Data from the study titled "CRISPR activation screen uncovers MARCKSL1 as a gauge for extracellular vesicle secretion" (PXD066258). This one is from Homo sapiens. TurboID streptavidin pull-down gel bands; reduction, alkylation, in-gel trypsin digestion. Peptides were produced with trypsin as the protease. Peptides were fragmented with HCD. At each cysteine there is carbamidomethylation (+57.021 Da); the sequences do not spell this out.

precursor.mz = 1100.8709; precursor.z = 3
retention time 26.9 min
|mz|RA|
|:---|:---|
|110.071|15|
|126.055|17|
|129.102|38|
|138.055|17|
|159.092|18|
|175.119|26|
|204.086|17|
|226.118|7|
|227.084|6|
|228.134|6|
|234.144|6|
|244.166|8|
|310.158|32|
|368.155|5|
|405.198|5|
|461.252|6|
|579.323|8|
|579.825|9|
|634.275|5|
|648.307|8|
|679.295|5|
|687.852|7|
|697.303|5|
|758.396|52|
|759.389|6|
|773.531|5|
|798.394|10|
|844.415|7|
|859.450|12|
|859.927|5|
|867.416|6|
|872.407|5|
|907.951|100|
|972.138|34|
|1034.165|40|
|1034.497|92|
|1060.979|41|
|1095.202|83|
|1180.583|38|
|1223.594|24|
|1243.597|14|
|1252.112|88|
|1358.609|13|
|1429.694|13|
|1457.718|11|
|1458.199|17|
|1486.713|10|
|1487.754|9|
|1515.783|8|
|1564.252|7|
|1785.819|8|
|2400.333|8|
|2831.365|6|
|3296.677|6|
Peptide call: LSWGK[Biotin]GSSGGSGAKPSDAASEAARPATSTLNR
Reliability: 30%
Could also be: something else 70%
Measured neutral mass: 3299.591 Da
Ion assignments:
- immonium W, 159.092
- y(1), 175.119
- int LN, 228.134
- y(11)^2, 579.323
- y(11)^2 M+1, 579.825
- y(15)^2, 758.396
- b(5), 798.394
- y(8), 859.450
- y(18)^2, 907.951
- y(29)^3, 972.138
- y(30)^3, 1034.165
- y(30)^3 M+1, 1034.497
- parent-NH3^3, 1095.202
- y(26)^2, 1223.594
- y(27)-NH3^2, 1243.597
- y(27)^2, 1252.112
- b(13), 1358.609
- y(29)^2, 1457.718
- b(14), 1486.713
- y(15), 1515.783
- b(17), 1785.819